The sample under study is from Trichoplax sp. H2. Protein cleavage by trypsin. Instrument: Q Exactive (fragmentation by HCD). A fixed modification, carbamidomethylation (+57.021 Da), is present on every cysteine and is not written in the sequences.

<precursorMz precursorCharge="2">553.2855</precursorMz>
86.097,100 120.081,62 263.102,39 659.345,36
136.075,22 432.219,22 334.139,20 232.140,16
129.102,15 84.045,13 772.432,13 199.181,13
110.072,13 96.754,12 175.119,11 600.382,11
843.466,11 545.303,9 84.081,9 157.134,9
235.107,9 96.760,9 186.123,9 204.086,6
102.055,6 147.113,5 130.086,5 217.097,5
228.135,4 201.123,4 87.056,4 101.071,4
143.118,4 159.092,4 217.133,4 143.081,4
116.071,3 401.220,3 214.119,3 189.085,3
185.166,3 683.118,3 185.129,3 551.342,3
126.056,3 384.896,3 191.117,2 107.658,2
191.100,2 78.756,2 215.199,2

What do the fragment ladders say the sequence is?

The neutral mass of the precursor (m/z 553.2855, 2+) is 1104.556 Da.

y-ion series, C-terminus onward, starting at 19.018 (water plus a proton):
y1 175.119: +156.101 = R
y2 232.140: +57.021 = G
y4 432.219: +200.079 = a gap, perhaps A + E
y5 545.303: +113.084 = L/I
y6 659.345: +114.042 = N
y7 772.432: +113.087 = L/I
y8 843.466: +71.034 = A
Beyond the last y ion, up to the whole peptide (MH+): 262.10 = a gap, perhaps D + F, or M + M

b series from the N-terminal end, starting value H+ (1.007):
b2 263.102: +262.095 = a gap, perhaps D + F, or M + M
b3 334.139: +71.037 = A

So far the sequence reads (262.095 Da)ALNL(200.079 Da)GR, with masses in place of the unread parts. L is written for L/I.

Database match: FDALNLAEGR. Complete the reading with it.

FD weighs 262.095, for the gap of 262.095.
AE weighs 200.080, for the gap of 200.079.
Total: 1104.556 Da calculated, 1104.556 Da from the precursor.

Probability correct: 0.99
Identified fragments: 86.097 = imm L/I, 120.081 = imm F, 263.102 = b2, 659.345 = y6, 432.219 = y4, 334.139 = b3, 232.140 = y2, 84.045 = imm E-H2O, 772.432 = y7, 175.119 = y1, 843.466 = y8, 545.303 = y5, 157.134 = AL-CO internal, 235.107 = a2, 102.055 = imm E, 228.135 = LN internal, 87.056 = imm N, 185.129 = AL internal